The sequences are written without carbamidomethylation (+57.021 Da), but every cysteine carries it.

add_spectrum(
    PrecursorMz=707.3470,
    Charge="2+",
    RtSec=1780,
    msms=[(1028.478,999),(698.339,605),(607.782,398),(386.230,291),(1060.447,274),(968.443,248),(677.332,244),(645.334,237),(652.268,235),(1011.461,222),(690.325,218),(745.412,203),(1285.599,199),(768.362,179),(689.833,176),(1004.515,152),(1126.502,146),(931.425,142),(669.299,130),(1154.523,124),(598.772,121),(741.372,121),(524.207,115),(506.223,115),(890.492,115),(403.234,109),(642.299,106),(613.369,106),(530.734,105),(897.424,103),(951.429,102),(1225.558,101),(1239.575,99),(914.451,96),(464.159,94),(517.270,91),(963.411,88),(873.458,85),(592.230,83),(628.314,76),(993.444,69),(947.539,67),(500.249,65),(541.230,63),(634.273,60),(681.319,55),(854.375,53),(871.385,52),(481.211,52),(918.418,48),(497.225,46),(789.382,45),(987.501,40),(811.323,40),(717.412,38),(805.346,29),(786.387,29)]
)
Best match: KAWPYVQNDLR and an aluminium ion in place of three protons (+23.958 Da), position not fixed by the fragments (90%)
Observed mass: 1412.679 Da
Peak identities: 1028.478 y8, 698.339 parent-H2O^2, 607.782 y9^2, 652.268 y5-NH3, 1011.461 y8-NH3, 745.412 b6, 1285.599 y10, 768.362 y6, 1126.502 b9, 931.425 y7, 669.299 y5, 598.772 y9-H2O^2, 524.207 y4-NH3, 506.223 y8-NH3^2, 1239.575 b10, 873.458 b7, 628.314 b5-H2O, 541.230 y4, 987.501 b8, 717.412 a6

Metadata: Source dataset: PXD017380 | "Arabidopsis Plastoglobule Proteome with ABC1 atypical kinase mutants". Sample: Arabidopsis thaliana. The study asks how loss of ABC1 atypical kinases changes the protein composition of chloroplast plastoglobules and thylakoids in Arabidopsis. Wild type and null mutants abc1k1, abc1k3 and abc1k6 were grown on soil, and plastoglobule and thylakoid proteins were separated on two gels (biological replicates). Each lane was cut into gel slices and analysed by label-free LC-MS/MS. Sample conditions: strain: Col-0; time: 2.5 weeks growth; medium: soil, 16 hour photoperiod. Digestion: trypsin. The mass spectrometer was Q Exactive.